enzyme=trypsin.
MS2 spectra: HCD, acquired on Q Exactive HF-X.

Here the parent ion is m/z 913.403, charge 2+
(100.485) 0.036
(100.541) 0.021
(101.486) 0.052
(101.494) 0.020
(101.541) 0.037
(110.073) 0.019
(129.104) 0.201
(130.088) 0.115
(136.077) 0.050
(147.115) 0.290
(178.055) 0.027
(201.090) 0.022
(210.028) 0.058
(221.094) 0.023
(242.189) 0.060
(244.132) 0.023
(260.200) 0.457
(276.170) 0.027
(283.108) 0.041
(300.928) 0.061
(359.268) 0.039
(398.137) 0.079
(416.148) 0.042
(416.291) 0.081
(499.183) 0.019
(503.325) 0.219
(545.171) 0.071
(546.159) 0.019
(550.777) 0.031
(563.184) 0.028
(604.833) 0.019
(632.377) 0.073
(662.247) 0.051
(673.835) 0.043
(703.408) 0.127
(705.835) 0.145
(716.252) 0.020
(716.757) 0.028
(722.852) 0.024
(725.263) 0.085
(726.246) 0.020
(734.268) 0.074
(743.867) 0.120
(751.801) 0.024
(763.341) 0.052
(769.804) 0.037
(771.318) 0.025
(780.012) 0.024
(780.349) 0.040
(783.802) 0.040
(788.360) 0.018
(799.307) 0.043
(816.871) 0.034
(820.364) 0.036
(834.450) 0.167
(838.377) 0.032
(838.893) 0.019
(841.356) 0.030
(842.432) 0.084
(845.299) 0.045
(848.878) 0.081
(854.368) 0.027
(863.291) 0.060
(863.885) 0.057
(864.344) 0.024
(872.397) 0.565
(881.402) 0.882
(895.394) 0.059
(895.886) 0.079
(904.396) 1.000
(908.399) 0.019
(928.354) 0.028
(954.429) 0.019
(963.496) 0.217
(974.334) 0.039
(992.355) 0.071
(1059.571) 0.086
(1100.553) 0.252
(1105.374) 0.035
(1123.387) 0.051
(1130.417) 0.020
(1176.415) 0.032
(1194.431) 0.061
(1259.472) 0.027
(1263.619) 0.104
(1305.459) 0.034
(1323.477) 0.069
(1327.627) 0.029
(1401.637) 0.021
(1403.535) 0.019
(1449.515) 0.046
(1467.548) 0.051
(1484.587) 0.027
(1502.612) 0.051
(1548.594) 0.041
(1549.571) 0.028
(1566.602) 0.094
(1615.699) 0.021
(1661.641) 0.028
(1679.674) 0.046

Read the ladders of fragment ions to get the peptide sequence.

At charge 2+, a precursor m/z of 913.403 gives a neutral mass of 1824.791 Da.

y ladder (C-terminus first), start = water + proton (19.018):
y1 147.115: +128.097 = K
y2 260.200: +113.085 = L/I
y3 359.268: +99.068 = V
y4 416.291: +57.023 = G
y5 503.325: +87.034 = S
y6 632.377: +129.052 = E
y7 703.408: +71.031 = A
y8 834.450: +131.042 = M
y9 963.496: +129.046 = E
y10 1100.553: +137.057 = H
y11 1263.619: +163.066 = Y
The gap from the last y ion to the whole peptide (MH+) is 562.18, which corresponds to a gap, not read here

b ladder, starting at 1.007 for a proton, read from the N-terminus:
b ion 416.148: +415.141 = a gap, not read here
b ion 563.184: +147.036 = M(+15.99)
b ion 726.246: +163.062 = Y
b ion 992.355: +266.109 = a mass that would fit E + H
b ion 1123.387: +131.032 = M
b ion 1194.431: +71.044 = A
b ion 1323.477: +129.046 = E
b ion 1467.548: +144.071 = a mass that would fit G + S
b ion 1566.602: +99.054 = V
b ion 1679.674: +113.072 = L/I
Subtract the last b ion from the whole peptide (MH+, less water): 128.11 = K

Putting the steps together: <gap 415.141>M(ox)YHEMAESGVLK. This is not a full sequence. Read L as L or I.

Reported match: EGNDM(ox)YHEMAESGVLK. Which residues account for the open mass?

- EGND: calculated 415.134, observed 415.141
The peptide's calculated mass is 1824.766 Da.

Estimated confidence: 99%
Ions assigned: imm(H) (110.073) | y1-H2O (129.104) | y1-NH3 (130.088) | imm(Y) (136.077) | y1 (147.115) | AE internal (201.090) | y2-H2O (242.189) | SGV internal (244.132) | y2 (260.200) | b3-H2O (283.108) | y3 (359.268) | b4-H2O (398.137) | b4 (416.148) | y4 (416.291) | b5-CH4SO (499.183) | y5 (503.325) | b5-H2O (545.171) | b5-NH3 (546.159) | y10^2 (550.777) | b5 (563.184) | y6 (632.377) | b11^2 (662.247) | y12-CH4SO^2 (673.835) | y7 (703.408) | y12^2 (705.835) | b13-H2O^2 (725.263) | b6 (726.246) | b13^2 (734.268) | y13^2 (763.341) | b14^2 (783.802) | b7-CH4SO (799.307) | y14^2 (820.364) | y8 (834.450) | b7-H2O (845.299) | y15^2 (848.878) | precursor-CH4SO^2 (881.402) | precursor-H2O^2 (904.396) | b8-CH4SO (928.354) | y9 (963.496) | b8-H2O (974.334) | b8 (992.355) | y10 (1100.553) | b9-H2O (1105.374) | b9 (1123.387) | b10-H2O (1176.415) | b10 (1194.431) | b11-CH4SO (1259.472) | y11 (1263.619) | b11-H2O (1305.459) | b11 (1323.477) | b13-CH4SO (1403.535) | b13-H2O (1449.515) | b13 (1467.548) | b14-CH4SO (1502.612) | b14-H2O (1548.594) | b14-NH3 (1549.571) | b14 (1566.602) | b15 (1679.674)